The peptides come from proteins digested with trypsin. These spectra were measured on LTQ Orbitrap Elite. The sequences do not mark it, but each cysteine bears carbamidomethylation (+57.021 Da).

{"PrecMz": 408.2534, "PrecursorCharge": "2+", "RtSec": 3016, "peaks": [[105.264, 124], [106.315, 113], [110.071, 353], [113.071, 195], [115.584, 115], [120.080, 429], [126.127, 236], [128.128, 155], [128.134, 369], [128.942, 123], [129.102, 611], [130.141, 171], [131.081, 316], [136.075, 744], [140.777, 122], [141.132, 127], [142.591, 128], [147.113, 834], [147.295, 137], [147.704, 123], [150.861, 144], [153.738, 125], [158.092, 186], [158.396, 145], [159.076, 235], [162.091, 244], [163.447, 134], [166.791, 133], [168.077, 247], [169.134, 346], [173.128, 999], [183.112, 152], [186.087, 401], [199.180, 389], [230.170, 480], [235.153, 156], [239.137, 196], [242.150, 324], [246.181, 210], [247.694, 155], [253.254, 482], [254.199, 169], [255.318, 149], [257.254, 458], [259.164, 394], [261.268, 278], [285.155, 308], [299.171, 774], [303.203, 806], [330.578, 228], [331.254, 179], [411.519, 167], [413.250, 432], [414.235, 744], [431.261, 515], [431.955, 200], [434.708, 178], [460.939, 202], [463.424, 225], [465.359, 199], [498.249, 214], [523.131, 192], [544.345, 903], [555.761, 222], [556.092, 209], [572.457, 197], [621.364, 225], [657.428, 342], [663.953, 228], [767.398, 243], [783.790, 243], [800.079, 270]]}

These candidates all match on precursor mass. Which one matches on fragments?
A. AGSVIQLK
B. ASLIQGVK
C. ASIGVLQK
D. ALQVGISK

Answer B: ASLIQGVK. The matched b and y ions number 1 for A, 7 for B, 4 for C and 1 for D.

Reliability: 99%
Identified fragments:
129.102 y1-H2O
131.081 a2
147.113 y1
159.076 b2
246.181 y2
285.155 QGV internal
299.171 IQG internal
303.203 y3
413.250 y4-H2O
414.235 y4-NH3
431.261 y4
544.345 y5
657.428 y6